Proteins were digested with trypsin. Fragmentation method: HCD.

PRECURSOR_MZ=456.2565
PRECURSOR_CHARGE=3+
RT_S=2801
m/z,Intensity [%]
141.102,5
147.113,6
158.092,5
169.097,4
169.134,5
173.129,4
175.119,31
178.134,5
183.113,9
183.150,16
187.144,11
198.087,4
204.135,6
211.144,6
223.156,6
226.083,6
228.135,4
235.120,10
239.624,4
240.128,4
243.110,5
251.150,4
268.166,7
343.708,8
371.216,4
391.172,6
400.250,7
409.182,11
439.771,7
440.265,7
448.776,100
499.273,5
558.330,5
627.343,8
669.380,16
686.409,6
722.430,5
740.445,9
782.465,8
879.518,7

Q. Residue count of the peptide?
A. Number of residues: 12.

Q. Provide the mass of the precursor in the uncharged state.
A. With 1.00728 as the proton mass, (m/z − 1.00728) × 3 = 1365.748 Da.

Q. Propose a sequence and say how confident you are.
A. INQDPLGIQGRR (0.99)

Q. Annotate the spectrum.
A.
y1-17: 158.09
y1: 175.12
int. PL-28: 183.15
int. PL: 211.14
b2: 228.14
int. NQ: 243.11
int. PLG: 268.17
y6^2: 343.71
y3-17: 371.22
y7^2: 400.25
y8-17^2: 440.27
y8^2: 448.78
y4-17: 499.27
y11^2: 627.34
y6-17: 669.38
y6: 686.41
y7-17: 782.47
y8-17: 879.52

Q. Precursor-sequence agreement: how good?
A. Error 0.0 ppm vs. calculated m/z 456.2565.